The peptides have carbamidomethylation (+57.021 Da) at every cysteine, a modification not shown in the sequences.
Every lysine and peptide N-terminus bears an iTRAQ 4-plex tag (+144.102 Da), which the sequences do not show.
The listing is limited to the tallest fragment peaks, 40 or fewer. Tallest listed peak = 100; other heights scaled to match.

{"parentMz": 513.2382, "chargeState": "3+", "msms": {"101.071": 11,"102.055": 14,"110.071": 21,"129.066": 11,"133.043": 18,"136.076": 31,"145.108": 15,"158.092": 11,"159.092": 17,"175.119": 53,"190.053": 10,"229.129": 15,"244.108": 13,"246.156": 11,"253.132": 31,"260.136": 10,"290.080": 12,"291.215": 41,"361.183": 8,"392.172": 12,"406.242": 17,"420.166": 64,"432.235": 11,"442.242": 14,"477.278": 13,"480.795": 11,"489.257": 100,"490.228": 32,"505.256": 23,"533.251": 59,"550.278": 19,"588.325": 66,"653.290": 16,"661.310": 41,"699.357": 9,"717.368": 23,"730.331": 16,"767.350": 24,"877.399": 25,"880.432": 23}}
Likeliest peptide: DCIQCEVGWAR (confident)
Molecular formula: C61[13C]3H100N19[15N]O20S2 | Monoisotopic mass: 1536.6935 Da | Intensity explained: 65% | Cleavages seen: 10 of 10 | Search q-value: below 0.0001 | Organism: Mus musculus | Measured neutral mass: 1536.693 Da
Fragment assignments:
| m/z | ion |
|---|---|
| 175.119 | y1 |
| 246.156 | y2 |
| 432.235 | y3 |
| 489.257 | y4 |
| 588.325 | y5 |
| 717.368 | y6 |
| 877.399 | y7 |
| 260.136 | b1 |
| 420.166 | b2 |
| 533.251 | b3 |
| 661.310 | b4 |
| 158.092 | y1-NH3 |
| 229.129 | y2-NH3 |
| 699.357 | y6-H2O |
| 392.172 | a2 |
| 505.256 | a3 |
| 244.108 | int(GW) |
| 290.080 | int(CE) |
| 101.071 | Imm-Q |
| 102.055 | Imm-E |
| 133.043 | Imm-C(cam) |
| 159.092 | Imm-W |
| 145.108 | cleaved tag |

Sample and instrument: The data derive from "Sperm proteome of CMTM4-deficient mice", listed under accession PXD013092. The sample was prepared from Mus musculus. Cmtm4 knockout mice made by CRISPR-Cas9 show male infertility. Sperm proteins from pooled knockout and wild-type mice were compared by iTRAQ-labelled quantitative proteomics. Conditions of this sample: material: sperm; itraq mix: Cmtm4 knockout and wild type. enzyme=trypsin. The instrument was Q Exactive.